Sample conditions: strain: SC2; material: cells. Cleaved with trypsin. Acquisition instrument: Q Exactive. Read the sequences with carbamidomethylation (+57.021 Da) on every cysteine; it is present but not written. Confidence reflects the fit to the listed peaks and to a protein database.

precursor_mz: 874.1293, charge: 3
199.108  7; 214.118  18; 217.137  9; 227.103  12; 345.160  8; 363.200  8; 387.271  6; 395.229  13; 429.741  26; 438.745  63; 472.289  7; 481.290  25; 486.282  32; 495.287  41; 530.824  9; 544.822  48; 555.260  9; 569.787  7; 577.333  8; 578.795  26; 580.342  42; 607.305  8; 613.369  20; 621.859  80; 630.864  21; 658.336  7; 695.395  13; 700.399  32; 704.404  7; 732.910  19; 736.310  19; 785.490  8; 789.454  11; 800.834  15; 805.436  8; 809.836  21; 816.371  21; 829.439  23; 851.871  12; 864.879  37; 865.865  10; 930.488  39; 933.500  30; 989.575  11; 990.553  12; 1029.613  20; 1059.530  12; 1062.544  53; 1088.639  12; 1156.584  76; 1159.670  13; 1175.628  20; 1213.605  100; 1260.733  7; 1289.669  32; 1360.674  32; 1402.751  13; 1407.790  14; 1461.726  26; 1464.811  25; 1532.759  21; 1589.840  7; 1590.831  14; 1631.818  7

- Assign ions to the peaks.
  1213.605 (y11), 621.859 (b11-H2O(2+)), 1156.584 (y10), 438.745 (b7(2+)), 544.822 (b9(2+)), 580.342 (b10(2+)), 495.287 (b8(2+)), 930.488 (y8), 486.282 (b8-H2O(2+)), 1360.674 (y12), 700.399 (y6), 1461.726 (y13), 578.795 (y10(2+)), 429.741 (b7-H2O(2+)), 1464.811 (b13), 829.439 (y7), 1532.759 (y14), 630.864 (b11(2+)), 613.369 (y5), 732.910 (b13(2+)), 1407.790 (b12), 1159.670 (b10), 395.229 (b6(2+)), 695.395 (b12-H2O(2+)), 227.103 (internal PE), 1059.530 (y9), 1088.639 (b9), 789.454 (b6), 989.575 (b8), 607.305 (y11(2+)), 1260.733 (b11), 704.404 (b12(2+)), 569.787 (y10-H2O(2+)), 1631.818 (y15), 199.108 (internal PE-CO), 387.271 (y3)

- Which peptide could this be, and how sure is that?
  #1 WVRPLHSIVATFGPETESPEIVR, confident
Probable co-eluting peptide: AAAMLNIEGAEVTITSR (2+), giving 214.118 (b3), 345.160 (b4), 363.200 (y3), 577.333 (y5), 805.436 (y7), 933.500 (y9), 1062.544 (y10), 1175.628 (y11), 1289.669 (y12), 1402.751 (y13)